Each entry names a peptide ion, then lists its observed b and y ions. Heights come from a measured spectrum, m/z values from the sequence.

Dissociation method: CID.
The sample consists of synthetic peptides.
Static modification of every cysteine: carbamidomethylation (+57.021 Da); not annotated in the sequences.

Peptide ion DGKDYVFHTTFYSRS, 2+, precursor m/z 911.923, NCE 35
```
(262.151 1) [y2]
(301.151 3) [b3]
(349.183 5) [y3]
(413.193 1) [b7++]
(416.178 12) [b4]
(431.209 1) [y7++]
(499.738 1) [y8++]
(512.246 13) [y4]
(532.246 1) [b9++]
(573.272 3) [y9++]
(579.241 8) [b5]
(622.807 2) [y10++]
(656.304 1) [b11++]
(659.315 14) [y5]
(678.309 22) [b6]
(704.338 10) [y11++]
(737.836 1) [b12++]
(760.362 23) [y6]
(761.852 17) [y12++]
(781.352 2) [b13++]
(825.378 23) [b7]
(825.899 23) [y13++]
(854.410 78) [y14++]
(859.402 27) [b14++]
(861.410 45) [y7]
(962.437 22) [b8]
(998.469 70) [y8]
(1063.484 10) [b9]
(1145.537 100) [y9]
(1164.532 5) [b10]
(1244.606 27) [y10]
(1311.600 7) [b11]
(1407.669 26) [y11]
(1474.664 5) [b12]
(1522.696 9) [y12]
(1561.696 1) [b13]
```

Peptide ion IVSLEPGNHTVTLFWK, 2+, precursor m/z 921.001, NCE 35
```
(300.192 2) [b3]
(333.192 5) [y2]
(413.276 1) [b4]
(474.251 1) [b9++]
(480.261 7) [y3]
(516.287 1) [y8++]
(542.318 8) [b5]
(573.309 1) [y9++]
(574.309 1) [b11++]
(593.345 3) [y4]
(624.833 2) [b12++]
(639.371 3) [b6]
(650.346 33) [y11++]
(681.375 1) [b13++]
(694.392 8) [y5]
(696.393 1) [b7]
(714.867 3) [y12++]
(754.909 1) [b14++]
(771.409 5) [y13++]
(793.461 4) [y6]
(810.436 1) [b8]
(814.925 31) [y14++]
(847.949 3) [b15++]
(864.459 3) [y15++]
(894.508 5) [y7]
(947.495 2) [b9]
(1031.567 6) [y8]
(1048.542 2) [b10]
(1145.610 2) [y9]
(1147.611 6) [b11]
(1202.632 3) [y10]
(1248.658 3) [b12]
(1299.684 100) [y11]
(1361.742 7) [b13]
(1428.727 7) [y12]
(1508.811 7) [b14]
(1541.811 1) [y13]
(1628.843 2) [y14]
(1694.890 1) [b15]
```

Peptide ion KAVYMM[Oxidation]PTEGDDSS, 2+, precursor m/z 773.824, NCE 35
```
(299.208 9) [b3]
(308.109 1) [y3]
(419.204 1) [b7++]
(423.136 1) [y4]
(462.271 13) [b4]
(480.157 7) [y5]
(562.759 1) [b10++]
(593.312 29) [b5]
(609.200 12) [y6]
(620.273 2) [b11++]
(677.786 21) [b12++]
(710.247 3) [y7]
(721.302 77) [b13++]
(740.347 100) [b6]
(807.300 81) [y8]
(837.400 3) [b7]
(938.447 22) [b8]
(954.336 25) [y9]
(1067.490 33) [b9]
(1085.376 8) [y10]
(1124.511 4) [b10]
(1239.538 11) [b11]
(1248.439 23) [y11]
(1347.508 2) [y12]
(1354.565 10) [b12]
(1441.597 1) [b13]
```

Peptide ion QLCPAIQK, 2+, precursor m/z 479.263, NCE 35
```
(147.113 2) [y1]
(230.150 1) [y4++]
(242.150 8) [b2]
(275.171 17) [y2]
(278.676 1) [y5++]
(358.692 16) [y6++]
(388.255 5) [y3]
(402.181 5) [b3]
(415.234 1) [y7++]
(459.293 4) [y4]
(499.233 1) [b4]
(556.345 100) [y5]
(570.270 1) [b5]
(683.354 2) [b6]
(716.376 22) [y6]
(811.413 2) [b7]
(829.460 2) [y7]
```

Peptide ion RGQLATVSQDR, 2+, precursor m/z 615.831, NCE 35
```
(175.119 10) [y1]
(214.130 1) [b2]
(290.146 2) [y2]
(314.182 5) [b6++]
(342.188 3) [b3]
(353.180 1) [y6++]
(388.698 2) [y7++]
(407.233 1) [b8++]
(418.204 3) [y3]
(445.241 1) [y8++]
(455.272 6) [b4]
(471.262 6) [b9++]
(505.237 8) [y4]
(509.270 5) [y9++]
(526.310 10) [b5]
(528.775 2) [b10++]
(604.305 11) [y5]
(627.357 8) [b6]
(705.353 8) [y6]
(726.426 28) [b7]
(776.390 8) [y7]
(813.458 10) [b8]
(889.474 6) [y8]
(941.516 14) [b9]
(1017.532 5) [y9]
(1056.543 100) [b10]
(1074.554 28) [y10]
```

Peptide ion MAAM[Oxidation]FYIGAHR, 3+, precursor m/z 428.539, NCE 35
```
(156.593 1) [y2++]
(175.119 10) [y1]
(192.111 1) [y3++]
(203.085 7) [b2]
(220.622 3) [y4++]
(274.122 1) [b3]
(277.164 6) [y5++]
(312.178 3) [y2]
(358.696 2) [y6++]
(383.215 4) [y3]
(421.157 1) [b4]
(432.230 1) [y7++]
(440.236 37) [y4]
(505.747 9) [y8++]
(541.266 88) [y9++]
(553.320 14) [y5]
(555.249 2) [b10++]
(568.226 7) [b5]
(576.785 100) [y10++]
(716.384 1) [y6]
(731.289 16) [b6]
(844.373 1) [b7]
(863.452 1) [y7]
(901.395 1) [b8]
(972.432 1) [b9]
```

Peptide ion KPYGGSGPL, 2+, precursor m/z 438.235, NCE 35
```
(132.102 1) [y1]
(226.155 28) [b2]
(229.155 52) [y2]
(252.134 1) [b5++]
(286.176 16) [y3]
(295.650 1) [b6++]
(324.161 3) [b7++]
(372.687 100) [b8++]
(373.208 100) [y4]
(389.218 22) [b3]
(446.240 3) [b4]
(487.251 20) [y6]
(503.261 9) [b5]
(590.293 22) [b6]
(647.315 91) [b7]
(650.314 30) [y7]
(744.367 1) [b8]
(747.367 2) [y8]
```

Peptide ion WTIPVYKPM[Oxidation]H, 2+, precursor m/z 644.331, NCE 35
```
(288.134 5) [b2]
(303.112 1) [y2]
(346.165 1) [y5++]
(395.699 1) [y6++]
(400.165 3) [y3]
(401.218 3) [b3]
(444.226 19) [y7++]
(493.279 1) [b8++]
(498.271 1) [b4]
(500.768 23) [y8++]
(528.260 5) [y4]
(551.292 1) [y9++]
(566.797 4) [b9++]
(597.340 3) [b5]
(691.323 5) [y5]
(760.403 1) [b6]
(790.392 3) [y6]
(887.444 100) [y7]
(888.498 42) [b7]
(985.551 1) [b8]
(1000.528 4) [y8]
(1101.576 1) [y9]
(1132.586 5) [b9]
```

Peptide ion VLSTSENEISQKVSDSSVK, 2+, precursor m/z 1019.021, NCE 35
```
(300.192 2) [b3]
(333.213 5) [y3]
(401.239 1) [b4]
(420.245 40) [y4]
(488.271 3) [b5]
(489.267 3) [y9++]
(535.272 7) [y5]
(589.325 14) [y11++]
(617.314 4) [b6]
(622.304 51) [y6]
(708.372 5) [b13++]
(721.373 44) [y7]
(731.357 6) [b7]
(751.888 2) [b14++]
(775.389 9) [y14++]
(809.402 6) [b15++]
(818.905 14) [y15++]
(849.468 33) [y8]
(860.400 17) [b8]
(869.429 11) [y16++]
(896.434 6) [b17++]
(912.945 45) [y17++]
(969.487 18) [y18++]
(973.484 21) [b9]
(977.526 23) [y9]
(1060.516 1) [b10]
(1064.558 100) [y10]
(1177.642 38) [y11]
(1188.574 5) [b11]
(1306.685 15) [y12]
(1316.669 7) [b12]
(1415.738 35) [b13]
(1420.728 31) [y13]
(1502.770 7) [b14]
(1549.770 10) [y14]
(1617.797 50) [b15]
(1636.802 11) [y15]
(1704.829 5) [b16]
(1737.850 2) [y16]
(1791.861 1) [b17]
(1824.882 4) [y17]
(1890.929 4) [b18]
```

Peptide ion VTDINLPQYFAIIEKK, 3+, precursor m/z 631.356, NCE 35
```
(201.123 4) [b2]
(259.171 1) [y4++]
(275.208 1) [y2]
(316.150 3) [b3]
(351.231 1) [y6++]
(404.250 1) [y3]
(424.766 1) [y7++]
(429.234 3) [b4]
(506.297 1) [y8++]
(517.334 1) [y4]
(543.277 2) [b5]
(570.327 1) [y9++]
(618.853 9) [y10++]
(630.419 1) [y5]
(656.361 2) [b6]
(675.395 8) [y11++]
(701.456 1) [y6]
(732.417 29) [y12++]
(753.414 1) [b7]
(788.958 13) [y13++]
(846.472 100) [y14++]
(848.524 3) [y7]
(873.477 1) [b15++]
(881.473 1) [b8]
(896.996 20) [y15++]
(1011.587 1) [y8]
(1044.536 1) [b9]
(1191.604 1) [b10]
(1236.699 1) [y10]
(1262.642 1) [b11]
(1375.726 1) [b12]
```

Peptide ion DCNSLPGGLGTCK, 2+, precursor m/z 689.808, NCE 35
```
(276.065 3) [b2]
(307.143 1) [y2]
(318.163 1) [y6++]
(390.108 2) [b3]
(395.200 1) [y8++]
(408.191 1) [y3]
(451.742 1) [y9++]
(465.213 5) [y4]
(477.140 5) [b4]
(495.258 1) [y10++]
(552.279 1) [y11++]
(578.297 1) [y5]
(590.224 27) [b5]
(632.295 1) [y12++]
(635.318 2) [y6]
(744.298 1) [b7]
(789.392 100) [y8]
(801.320 1) [b8]
(902.476 7) [y9]
(914.404 3) [b9]
(971.425 1) [b10]
(989.508 3) [y10]
(1072.473 1) [b11]
(1103.551 5) [y11]
(1232.503 1) [b12]
```

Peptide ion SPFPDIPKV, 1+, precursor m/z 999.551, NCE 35
```
(332.160 7) [b3]
(343.234 22) [y3]
(429.213 1) [b4]
(456.318 17) [y4]
(544.240 13) [b5]
(571.345 3) [y5]
(657.324 100) [b6]
(668.398 68) [y6]
(754.377 1) [b7]
(815.466 34) [y7]
(882.472 32) [b8]
(912.519 4) [y8]
```

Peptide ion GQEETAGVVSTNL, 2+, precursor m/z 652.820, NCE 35
```
(186.087 1) [b2]
(246.145 5) [y2]
(315.130 1) [b3]
(347.193 3) [y3]
(434.225 35) [y4]
(444.173 7) [b4]
(533.293 100) [y5]
(545.220 7) [b5]
(616.257 15) [b6]
(632.361 4) [y6]
(673.279 3) [b7]
(689.383 18) [y7]
(760.420 9) [y8]
(772.347 99) [b8]
(861.468 13) [y9]
(871.416 53) [b9]
(958.448 5) [b10]
(990.510 2) [y10]
(1059.495 2) [b11]
(1119.553 2) [y11]
(1173.538 1) [b12]
```

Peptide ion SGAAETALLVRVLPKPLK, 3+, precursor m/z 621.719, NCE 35
```
(216.098 10) [b3]
(243.176 1) [y4++]
(260.197 1) [y2]
(287.135 8) [b4]
(291.702 1) [y5++]
(348.244 1) [y6++]
(357.250 1) [y3]
(416.178 6) [b5]
(475.829 6) [y8++]
(485.345 1) [y4]
(517.225 5) [b6]
(525.363 12) [y9++]
(535.304 16) [b11++]
(582.397 33) [y5]
(584.838 11) [b12++]
(588.262 3) [b7]
(638.447 15) [y11++]
(641.380 3) [b13++]
(673.966 30) [y12++]
(689.906 1) [b14++]
(695.481 4) [y6]
(701.346 4) [b8]
(724.490 80) [y13++]
(789.011 100) [y14++]
(794.550 5) [y7]
(802.480 1) [b16++]
(814.430 3) [b9]
(824.530 95) [y15++]
(859.022 1) [b17++]
(860.048 25) [y16++]
(913.499 2) [b10]
(1049.719 1) [y9]
(1069.600 1) [b11]
(1168.668 2) [b12]
(1281.753 1) [b13]
```